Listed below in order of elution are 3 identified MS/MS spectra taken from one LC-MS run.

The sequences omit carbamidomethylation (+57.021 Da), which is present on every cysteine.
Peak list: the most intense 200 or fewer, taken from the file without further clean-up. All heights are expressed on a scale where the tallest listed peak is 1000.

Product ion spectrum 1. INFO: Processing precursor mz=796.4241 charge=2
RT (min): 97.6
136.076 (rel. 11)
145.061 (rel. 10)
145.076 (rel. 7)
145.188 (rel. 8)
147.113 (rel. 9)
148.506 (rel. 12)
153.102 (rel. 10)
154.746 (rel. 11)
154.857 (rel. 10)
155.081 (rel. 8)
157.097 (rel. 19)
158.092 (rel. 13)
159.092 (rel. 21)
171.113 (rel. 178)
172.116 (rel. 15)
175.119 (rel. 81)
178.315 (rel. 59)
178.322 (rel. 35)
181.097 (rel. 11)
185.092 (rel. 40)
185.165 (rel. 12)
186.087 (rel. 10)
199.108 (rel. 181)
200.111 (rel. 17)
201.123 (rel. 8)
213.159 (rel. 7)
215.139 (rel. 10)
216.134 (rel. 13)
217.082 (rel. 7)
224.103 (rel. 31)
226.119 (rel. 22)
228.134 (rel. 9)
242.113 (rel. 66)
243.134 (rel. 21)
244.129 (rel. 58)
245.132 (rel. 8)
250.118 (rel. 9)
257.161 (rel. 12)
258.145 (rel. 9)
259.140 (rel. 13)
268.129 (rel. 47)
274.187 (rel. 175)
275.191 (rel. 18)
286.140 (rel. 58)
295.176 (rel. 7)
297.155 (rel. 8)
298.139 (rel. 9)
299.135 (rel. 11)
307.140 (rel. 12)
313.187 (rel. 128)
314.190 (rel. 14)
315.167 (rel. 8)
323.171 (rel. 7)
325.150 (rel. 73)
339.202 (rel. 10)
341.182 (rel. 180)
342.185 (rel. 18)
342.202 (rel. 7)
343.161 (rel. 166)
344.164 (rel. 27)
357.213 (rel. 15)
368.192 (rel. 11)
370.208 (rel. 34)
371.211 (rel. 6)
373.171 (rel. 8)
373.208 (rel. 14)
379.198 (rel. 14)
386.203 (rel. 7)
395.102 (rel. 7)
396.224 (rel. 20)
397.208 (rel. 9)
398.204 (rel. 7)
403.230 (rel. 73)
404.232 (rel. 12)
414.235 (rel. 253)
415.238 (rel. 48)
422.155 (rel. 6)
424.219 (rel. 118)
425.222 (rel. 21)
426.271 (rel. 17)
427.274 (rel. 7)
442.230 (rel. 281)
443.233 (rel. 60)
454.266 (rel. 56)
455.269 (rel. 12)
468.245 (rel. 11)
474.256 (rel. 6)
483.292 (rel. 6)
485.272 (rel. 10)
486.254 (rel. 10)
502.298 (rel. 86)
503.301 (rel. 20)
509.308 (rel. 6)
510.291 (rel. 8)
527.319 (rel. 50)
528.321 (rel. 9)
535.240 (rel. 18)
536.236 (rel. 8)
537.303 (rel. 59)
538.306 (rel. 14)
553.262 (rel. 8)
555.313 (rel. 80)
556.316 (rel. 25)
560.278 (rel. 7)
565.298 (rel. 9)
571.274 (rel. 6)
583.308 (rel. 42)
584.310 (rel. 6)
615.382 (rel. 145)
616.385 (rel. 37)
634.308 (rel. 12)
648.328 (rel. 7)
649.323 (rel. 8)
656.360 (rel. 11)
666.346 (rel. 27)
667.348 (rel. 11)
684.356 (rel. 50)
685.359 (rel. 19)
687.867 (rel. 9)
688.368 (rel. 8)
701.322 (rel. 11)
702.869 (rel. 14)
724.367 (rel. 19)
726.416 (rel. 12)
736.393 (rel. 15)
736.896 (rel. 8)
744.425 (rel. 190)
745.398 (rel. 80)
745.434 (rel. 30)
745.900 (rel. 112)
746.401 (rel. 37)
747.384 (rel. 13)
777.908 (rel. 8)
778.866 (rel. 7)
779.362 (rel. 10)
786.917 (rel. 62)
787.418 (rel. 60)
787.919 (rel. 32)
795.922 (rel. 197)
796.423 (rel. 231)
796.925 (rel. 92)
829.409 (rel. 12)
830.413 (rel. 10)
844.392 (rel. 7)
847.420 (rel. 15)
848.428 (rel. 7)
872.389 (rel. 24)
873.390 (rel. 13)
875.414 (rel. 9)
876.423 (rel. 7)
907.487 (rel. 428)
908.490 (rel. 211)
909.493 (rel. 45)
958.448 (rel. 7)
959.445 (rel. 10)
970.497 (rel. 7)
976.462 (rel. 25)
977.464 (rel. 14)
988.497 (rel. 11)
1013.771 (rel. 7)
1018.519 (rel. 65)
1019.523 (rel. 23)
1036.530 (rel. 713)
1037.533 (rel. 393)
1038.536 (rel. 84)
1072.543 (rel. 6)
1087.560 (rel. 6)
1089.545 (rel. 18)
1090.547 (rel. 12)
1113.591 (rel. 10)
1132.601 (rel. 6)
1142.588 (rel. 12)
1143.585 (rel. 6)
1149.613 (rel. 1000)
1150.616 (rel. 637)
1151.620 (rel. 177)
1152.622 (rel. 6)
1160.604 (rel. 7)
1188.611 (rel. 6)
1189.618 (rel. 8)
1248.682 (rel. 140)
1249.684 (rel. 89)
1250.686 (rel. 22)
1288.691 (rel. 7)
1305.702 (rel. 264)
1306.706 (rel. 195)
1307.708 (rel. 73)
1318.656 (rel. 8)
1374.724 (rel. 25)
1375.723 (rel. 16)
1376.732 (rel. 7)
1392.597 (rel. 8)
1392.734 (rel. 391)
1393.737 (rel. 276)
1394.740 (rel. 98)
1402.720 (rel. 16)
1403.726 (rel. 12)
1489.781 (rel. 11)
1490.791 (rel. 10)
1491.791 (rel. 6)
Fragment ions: 175.12 y1 +R | 274.19 y2 +V | 403.23 y3 +E | 502.30 y4 +V | 615.38 y5 +I | 744.43 y6 +E | 907.49 y7 +Y | 1036.53 y8 +E | 1149.61 y9 +I | 1248.68 y10 +V | 1305.70 y11 +G | 1392.73 y12 +S | 1489.78 y13 +P | 745.40 y13++ | 199.11 b2 +TP | 286.14 b3 +S | 343.16 b4 +G | 442.23 b5 +V | 555.31 b6 +I | 684.36 b7 +E | 847.42 b8 +Y | 976.46 b9 +E | 1089.55 b10 +I | 1188.61 b11 +V | 158.09 y1-NH3 | 257.16 y2-NH3 | 386.20 y3-NH3 | 485.27 y4-NH3 | 726.42 y6-H2O | 1018.52 y8-H2O | 1374.72 y12-H2O | 687.87 y12-H2O++ | 736.39 y13-H2O++ | 181.10 b2-H2O | 268.13 b3-H2O | 325.15 b4-H2O | 424.22 b5-H2O | 537.30 b6-H2O | 666.35 b7-H2O | 829.41 b8-H2O | 958.45 b9-H2O | 171.11 a2 | 258.15 a3 | 315.17 a4 | 414.24 a5 | 527.32 a6 | 656.36 a7 | 786.92 parent-H2O++ | 795.92 parent++ | 145.06 internal SG | 157.10 internal GV | 185.09 internal PS | 185.17 internal VI-CO | 213.16 internal VI | 215.14 internal IE-CO | 224.10 internal PSG-H2O | 226.12 internal SGV-H2O | 242.11 internal PSG | 243.13 internal IE | 244.13 internal SGV | 341.18 internal PSGV | 342.20 internal VIE | 357.21 internal SGVI | 422.16 internal EYE | 454.27 internal PSGVI | 535.24 internal IEYE | 583.31 internal PSGVIE | 136.08 Imm-Y | 172.12 a2 iso1 | 200.11 b2 iso1 | 245.13 internal SGV iso1 | 275.19 y2 iso1 | 342.19 internal PSGV iso1 | 344.16 b4 iso1 | 404.23 y3 iso1 | 415.24 a5 iso1 | 425.22 b5-H2O iso1 | 443.23 b5 iso1 | 455.27 internal PSGVI iso1 | 503.30 y4 iso1 | 528.32 a6 iso1 | 538.31 b6-H2O iso1 | 556.32 b6 iso1 | 584.31 internal PSGVIE iso1 | 616.39 y5 iso1 | 667.35 b7-H2O iso1 | 685.36 b7 iso1 | 688.37 y12-H2O++ iso1 | 736.90 y13-H2O++ iso1 | 745.43 y6 iso1 | 745.90 y13++ iso1 | 746.40 y13++ iso2 | 787.42 parent-H2O++ iso1 | 787.92 parent-H2O++ iso2 | 796.42 parent++ iso1 | 796.93 parent++ iso2 | 830.41 b8-H2O iso1 | 848.43 b8 iso1 | 908.49 y7 iso1 | 909.49 y7 iso2 | 959.45 b9-H2O iso1 | 977.46 b9 iso1 | 1019.52 y8-H2O iso1 | 1037.53 y8 iso1 | 1038.54 y8 iso2 | 1090.55 b10 iso1 | 1150.62 y9 iso1 | 1151.62 y9 iso2 | 1152.62 y9 iso3 | 1189.62 b11 iso1 | 1249.68 y10 iso1 | 1250.69 y10 iso2 | 1306.71 y11 iso1 | 1307.71 y11 iso2 | 1375.72 y12-H2O iso1 | 1376.73 y12-H2O iso2 | 1393.74 y12 iso1 | 1394.74 y12 iso2 | 1490.79 y13 iso1 | 1491.79 y13 iso2
ID: TPSGVIEYEIVEVR selected as M+1
Reliability: 99%
PTMs: none | Calculated monoisotopic mass: 1589.8301 Da | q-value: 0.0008 | Order not shown by the fragments: none

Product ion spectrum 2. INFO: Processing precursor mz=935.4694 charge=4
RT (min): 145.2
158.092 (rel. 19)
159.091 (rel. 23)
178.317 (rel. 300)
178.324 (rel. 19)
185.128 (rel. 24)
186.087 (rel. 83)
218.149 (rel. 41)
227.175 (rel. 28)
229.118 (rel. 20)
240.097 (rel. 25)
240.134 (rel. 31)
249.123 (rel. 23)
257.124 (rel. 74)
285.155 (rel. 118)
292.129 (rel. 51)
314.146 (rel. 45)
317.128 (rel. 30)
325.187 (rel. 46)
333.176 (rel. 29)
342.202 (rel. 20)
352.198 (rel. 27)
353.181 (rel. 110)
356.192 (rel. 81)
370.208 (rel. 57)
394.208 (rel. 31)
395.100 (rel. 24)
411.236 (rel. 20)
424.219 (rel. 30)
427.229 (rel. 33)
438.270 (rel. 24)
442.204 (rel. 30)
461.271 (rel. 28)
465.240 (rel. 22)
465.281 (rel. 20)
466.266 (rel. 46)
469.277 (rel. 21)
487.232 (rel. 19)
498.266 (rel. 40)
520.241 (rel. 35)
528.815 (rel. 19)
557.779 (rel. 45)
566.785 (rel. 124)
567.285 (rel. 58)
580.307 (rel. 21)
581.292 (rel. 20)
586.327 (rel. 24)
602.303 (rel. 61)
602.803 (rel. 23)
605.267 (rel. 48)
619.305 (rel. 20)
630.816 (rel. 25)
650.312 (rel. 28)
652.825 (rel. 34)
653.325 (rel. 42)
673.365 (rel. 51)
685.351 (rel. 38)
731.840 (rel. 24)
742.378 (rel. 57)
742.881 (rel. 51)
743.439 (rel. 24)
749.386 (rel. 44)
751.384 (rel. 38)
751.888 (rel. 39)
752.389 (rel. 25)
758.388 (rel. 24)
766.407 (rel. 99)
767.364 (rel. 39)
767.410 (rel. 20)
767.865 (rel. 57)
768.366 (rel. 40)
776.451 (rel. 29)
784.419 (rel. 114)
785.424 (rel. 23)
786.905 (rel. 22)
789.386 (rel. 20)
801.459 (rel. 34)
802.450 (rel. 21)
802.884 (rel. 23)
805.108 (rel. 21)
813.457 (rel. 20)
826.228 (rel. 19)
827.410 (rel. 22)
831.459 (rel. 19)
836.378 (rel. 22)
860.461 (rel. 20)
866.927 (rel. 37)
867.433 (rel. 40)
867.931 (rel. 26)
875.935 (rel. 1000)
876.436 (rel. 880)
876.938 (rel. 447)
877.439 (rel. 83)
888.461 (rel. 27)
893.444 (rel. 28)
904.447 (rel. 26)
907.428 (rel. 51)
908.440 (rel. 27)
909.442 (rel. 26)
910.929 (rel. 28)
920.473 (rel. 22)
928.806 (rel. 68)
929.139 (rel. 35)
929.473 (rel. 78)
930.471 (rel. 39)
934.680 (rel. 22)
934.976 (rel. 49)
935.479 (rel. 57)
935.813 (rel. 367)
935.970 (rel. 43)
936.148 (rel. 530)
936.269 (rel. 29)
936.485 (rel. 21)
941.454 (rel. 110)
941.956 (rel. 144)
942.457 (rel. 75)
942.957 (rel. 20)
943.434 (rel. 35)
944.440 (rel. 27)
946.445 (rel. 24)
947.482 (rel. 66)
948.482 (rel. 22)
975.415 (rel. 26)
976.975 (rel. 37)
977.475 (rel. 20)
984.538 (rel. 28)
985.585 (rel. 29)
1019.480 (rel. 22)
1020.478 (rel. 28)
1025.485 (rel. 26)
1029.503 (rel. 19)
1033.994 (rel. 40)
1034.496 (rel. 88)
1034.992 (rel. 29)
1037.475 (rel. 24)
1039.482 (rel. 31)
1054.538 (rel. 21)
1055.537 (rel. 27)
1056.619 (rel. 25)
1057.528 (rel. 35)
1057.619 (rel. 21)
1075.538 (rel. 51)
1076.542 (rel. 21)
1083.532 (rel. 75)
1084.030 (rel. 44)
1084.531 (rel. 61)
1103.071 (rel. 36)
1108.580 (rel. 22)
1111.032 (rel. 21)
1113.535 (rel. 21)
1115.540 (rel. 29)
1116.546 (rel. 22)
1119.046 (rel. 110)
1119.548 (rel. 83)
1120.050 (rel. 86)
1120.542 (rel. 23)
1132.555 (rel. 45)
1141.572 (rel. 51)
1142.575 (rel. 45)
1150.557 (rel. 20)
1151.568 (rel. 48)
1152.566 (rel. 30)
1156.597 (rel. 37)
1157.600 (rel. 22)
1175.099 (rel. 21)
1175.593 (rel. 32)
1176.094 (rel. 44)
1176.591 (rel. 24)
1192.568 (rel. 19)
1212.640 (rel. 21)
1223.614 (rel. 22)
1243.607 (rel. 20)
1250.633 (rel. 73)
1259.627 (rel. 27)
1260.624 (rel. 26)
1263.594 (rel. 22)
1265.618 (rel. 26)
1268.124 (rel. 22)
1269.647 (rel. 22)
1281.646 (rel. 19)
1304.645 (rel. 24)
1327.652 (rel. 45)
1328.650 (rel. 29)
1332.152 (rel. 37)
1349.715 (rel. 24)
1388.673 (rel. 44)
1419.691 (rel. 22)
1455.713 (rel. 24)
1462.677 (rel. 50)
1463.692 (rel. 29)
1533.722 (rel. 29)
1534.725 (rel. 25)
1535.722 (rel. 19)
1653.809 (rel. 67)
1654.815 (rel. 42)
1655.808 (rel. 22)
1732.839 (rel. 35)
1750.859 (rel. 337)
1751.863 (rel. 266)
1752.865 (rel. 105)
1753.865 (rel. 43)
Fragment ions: 218.15 y2 +AK | 333.18 y3 +D | 461.27 y4 +K | 776.45 y7 +TTI | 1054.54 y9 +YD | 1141.57 y10 +S | 1327.65 y11 +W | 1455.71 y12 +Q | 1653.81 y14 +PT | 827.41 y14++ | 1750.86 y15 +P | 875.94 y15++ | 941.45 y16++ +M | 976.98 y17++ +A | 1033.99 y18++ +N | 1083.53 y19++ +V | 1119.05 y20++ +A | 1268.12 y23++ +GQL | 1332.15 y25++ +GA | 257.12 b2 +QQ | 370.21 b3 +I | 685.35 b6 +IDS | 784.42 b7 +V | 947.48 b8 +Y | 1075.54 b9 +Q | 1132.56 b10 +G | 1388.67 b13 +AGQ | 1732.84 y15-H2O | 866.93 y15-H2O++ | 1025.49 y18-NH3++ | 1259.63 y23-NH3++ | 240.10 b2-NH3 | 352.20 b3-H2O | 353.18 b3-NH3 | 465.28 b4-H2O | 466.27 b4-NH3 | 580.31 b5-H2O | 581.29 b5-NH3 | 766.41 b7-H2O | 929.47 b8-H2O | 1057.53 b9-H2O | 1115.54 b10-NH3 | 158.09 internal QG-CO | 185.13 internal LA | 186.09 internal QG | 227.18 internal II | 229.12 internal ID | 285.16 internal AVN | 292.13 internal YQ | 314.15 internal QGAG | 317.13 internal NAM | 342.20 internal IID | 356.19 internal AVNA | 424.22 internal PPTQ | 159.09 Imm-W | 767.41 b7-H2O iso1 | 785.42 b7 iso1 | 867.43 y15-H2O++ iso1 | 867.93 y15-H2O++ iso2 | 876.44 y15++ iso1 | 876.94 y15++ iso2 | 877.44 y15++ iso3 | 930.47 b8-H2O iso1 | 941.96 y16++ iso1 | 942.46 y16++ iso2 | 942.96 y16++ iso3 | 948.48 b8 iso1 | 977.48 y17++ iso1 | 1034.50 y18++ iso1 | 1034.99 y18++ iso2 | 1055.54 y9 iso1 | 1076.54 b9 iso1 | 1084.03 y19++ iso1 | 1084.53 y19++ iso2 | 1116.55 b10-NH3 iso1 | 1119.55 y20++ iso1 | 1120.05 y20++ iso2 | 1120.54 y20++ iso3 | 1142.58 y10 iso1 | 1328.65 y11 iso1 | 1654.82 y14 iso1 | 1655.81 y14 iso2 | 1751.86 y15 iso1 | 1752.87 y15 iso2 | 1753.87 y15 iso3
ID: QQIIDSVYQGAGQLAVNAMPPTQWSYDTTIKDAK selected as M+1
Reliability: 99%
PTMs: none | Calculated monoisotopic mass: 3736.8407 Da | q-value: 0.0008 | Order not shown by the fragments: I4-S6, G12-Q13, P21-T22, Y26-D27, T28-I30, A33-K34

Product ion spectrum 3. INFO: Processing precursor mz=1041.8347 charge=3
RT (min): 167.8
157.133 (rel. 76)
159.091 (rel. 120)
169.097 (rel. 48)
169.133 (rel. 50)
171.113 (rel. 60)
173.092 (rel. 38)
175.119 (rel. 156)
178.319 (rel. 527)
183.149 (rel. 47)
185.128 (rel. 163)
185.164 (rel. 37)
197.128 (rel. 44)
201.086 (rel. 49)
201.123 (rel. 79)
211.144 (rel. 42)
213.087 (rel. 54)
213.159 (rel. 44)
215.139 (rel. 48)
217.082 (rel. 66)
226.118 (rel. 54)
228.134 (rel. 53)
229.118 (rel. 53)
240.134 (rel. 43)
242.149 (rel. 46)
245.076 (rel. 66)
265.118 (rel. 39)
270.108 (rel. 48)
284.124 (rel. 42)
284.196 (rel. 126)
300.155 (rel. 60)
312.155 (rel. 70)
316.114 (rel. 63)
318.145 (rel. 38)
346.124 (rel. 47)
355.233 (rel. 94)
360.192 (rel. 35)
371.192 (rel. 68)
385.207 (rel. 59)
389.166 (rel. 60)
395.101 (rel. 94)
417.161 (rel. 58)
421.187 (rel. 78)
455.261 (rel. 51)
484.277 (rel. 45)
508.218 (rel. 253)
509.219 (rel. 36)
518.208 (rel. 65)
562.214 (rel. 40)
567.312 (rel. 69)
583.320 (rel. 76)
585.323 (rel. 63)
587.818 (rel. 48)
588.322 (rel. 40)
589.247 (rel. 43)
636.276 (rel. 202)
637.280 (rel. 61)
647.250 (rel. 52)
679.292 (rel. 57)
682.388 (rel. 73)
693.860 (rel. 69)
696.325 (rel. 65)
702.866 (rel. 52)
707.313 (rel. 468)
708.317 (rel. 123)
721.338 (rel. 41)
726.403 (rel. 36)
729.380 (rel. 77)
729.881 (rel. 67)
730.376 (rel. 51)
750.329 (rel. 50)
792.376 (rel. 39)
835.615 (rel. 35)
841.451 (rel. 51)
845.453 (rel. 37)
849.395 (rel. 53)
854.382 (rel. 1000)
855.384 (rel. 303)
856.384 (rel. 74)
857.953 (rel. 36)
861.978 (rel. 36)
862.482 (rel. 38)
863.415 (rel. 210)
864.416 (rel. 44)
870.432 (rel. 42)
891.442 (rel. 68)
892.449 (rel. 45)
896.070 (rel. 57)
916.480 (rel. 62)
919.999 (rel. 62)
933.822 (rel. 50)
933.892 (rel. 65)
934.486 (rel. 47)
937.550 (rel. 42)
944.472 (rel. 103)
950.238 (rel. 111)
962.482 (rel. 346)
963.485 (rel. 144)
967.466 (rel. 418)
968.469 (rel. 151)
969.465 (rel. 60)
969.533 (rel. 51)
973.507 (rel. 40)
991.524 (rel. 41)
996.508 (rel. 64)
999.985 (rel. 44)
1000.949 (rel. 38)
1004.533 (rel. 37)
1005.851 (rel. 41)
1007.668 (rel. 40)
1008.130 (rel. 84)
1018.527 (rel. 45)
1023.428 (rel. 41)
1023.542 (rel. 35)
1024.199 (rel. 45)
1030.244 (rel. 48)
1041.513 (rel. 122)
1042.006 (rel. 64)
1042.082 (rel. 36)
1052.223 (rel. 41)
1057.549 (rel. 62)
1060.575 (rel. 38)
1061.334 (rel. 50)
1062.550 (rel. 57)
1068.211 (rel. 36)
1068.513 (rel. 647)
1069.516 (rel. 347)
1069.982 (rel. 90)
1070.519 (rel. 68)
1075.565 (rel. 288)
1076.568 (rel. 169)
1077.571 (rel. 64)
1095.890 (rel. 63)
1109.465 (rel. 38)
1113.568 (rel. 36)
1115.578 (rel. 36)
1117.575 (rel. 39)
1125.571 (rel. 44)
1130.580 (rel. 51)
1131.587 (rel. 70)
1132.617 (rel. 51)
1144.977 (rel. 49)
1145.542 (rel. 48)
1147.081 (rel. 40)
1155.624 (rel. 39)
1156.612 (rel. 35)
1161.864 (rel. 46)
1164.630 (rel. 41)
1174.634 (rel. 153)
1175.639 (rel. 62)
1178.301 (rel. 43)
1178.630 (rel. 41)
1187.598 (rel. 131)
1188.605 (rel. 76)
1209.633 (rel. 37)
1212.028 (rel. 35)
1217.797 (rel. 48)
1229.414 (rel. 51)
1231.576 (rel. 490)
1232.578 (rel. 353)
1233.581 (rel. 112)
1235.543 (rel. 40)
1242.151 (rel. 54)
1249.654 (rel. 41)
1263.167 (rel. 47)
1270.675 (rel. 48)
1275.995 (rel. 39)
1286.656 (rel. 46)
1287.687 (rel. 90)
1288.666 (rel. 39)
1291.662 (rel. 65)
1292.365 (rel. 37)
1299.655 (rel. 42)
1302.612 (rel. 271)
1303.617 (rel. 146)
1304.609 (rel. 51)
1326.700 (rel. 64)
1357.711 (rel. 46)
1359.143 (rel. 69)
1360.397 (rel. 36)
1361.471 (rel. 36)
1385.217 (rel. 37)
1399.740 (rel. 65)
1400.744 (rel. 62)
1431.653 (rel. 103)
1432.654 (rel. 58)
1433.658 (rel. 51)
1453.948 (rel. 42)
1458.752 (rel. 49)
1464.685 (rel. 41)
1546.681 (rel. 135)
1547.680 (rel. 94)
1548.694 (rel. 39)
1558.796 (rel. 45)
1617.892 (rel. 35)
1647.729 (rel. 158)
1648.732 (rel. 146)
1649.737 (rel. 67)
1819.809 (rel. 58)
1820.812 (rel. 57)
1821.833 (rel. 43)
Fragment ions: 175.12 y1 +R | 421.19 y3 +MD | 508.22 y4 +S | 636.28 y5 +Q | 707.31 y6 +A | 854.38 y7 +F | 967.47 y8 +I | 1068.51 y9 +T | 1231.58 y10 +Y | 1302.61 y11 +A | 1431.65 y12 +E | 1546.68 y13 +D | 1647.73 y14 +T | 1819.81 y16 +TA | 185.13 b2 +IA | 284.20 b3 +V | 355.23 b4 +A | 484.28 b5 +E | 585.32 b6 +T | 863.42 b8 +YD | 962.48 b9 +V | 1075.57 b10 +I | 1174.63 b11 +V | 567.31 b6-H2O | 944.47 b9-H2O | 1057.55 b10-H2O | 1558.80 b15-H2O | 157.13 a2 | 934.49 a9 | 171.11 internal AV | 173.09 internal TA | 185.16 internal VI-CO | 197.13 internal TI-H2O | 201.09 internal AE | 201.12 internal VE-CO | 213.16 internal VI | 215.14 internal TI | 217.08 internal TD | 229.12 internal VE | 242.15 internal AVA | 245.08 internal DE | 265.12 internal TY | 300.16 internal VAE | 316.11 internal DEA | 346.12 internal TDE | 371.19 internal AVAE | 389.17 internal TATD | 417.16 internal ATDE | 509.22 y4 iso1 | 637.28 y5 iso1 | 708.32 y6 iso1 | 855.38 y7 iso1 | 856.38 y7 iso2 | 864.42 b8 iso1 | 963.49 b9 iso1 | 968.47 y8 iso1 | 969.47 y8 iso2 | 1069.52 y9 iso1 | 1070.52 y9 iso2 | 1076.57 b10 iso1 | 1077.57 b10 iso2 | 1175.64 b11 iso1 | 1232.58 y10 iso1 | 1233.58 y10 iso2 | 1303.62 y11 iso1 | 1304.61 y11 iso2 | 1432.65 y12 iso1 | 1433.66 y12 iso2 | 1547.68 y13 iso1 | 1548.69 y13 iso2 | 1648.73 y14 iso1 | 1649.74 y14 iso2 | 1820.81 y16 iso1
ID: IAVAETYDVIVETATDEAYTIFAQSMDR selected as M+1
Reliability: 99%
PTMs: none | Calculated monoisotopic mass: 3121.4802 Da | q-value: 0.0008 | Order not shown by the fragments: I1-A2, Y7-D8, T13-A14, M26-D27

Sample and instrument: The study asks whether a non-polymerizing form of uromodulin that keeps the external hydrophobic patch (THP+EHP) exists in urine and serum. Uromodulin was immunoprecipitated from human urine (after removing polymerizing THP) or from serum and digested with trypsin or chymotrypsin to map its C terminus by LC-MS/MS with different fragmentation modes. Sample details: organism: Homo sapiens; method: Orbitrap Fusion Lumos, trypsin digest, EThcD. Proteolysis was carried out with trypsin. These are HCD spectra.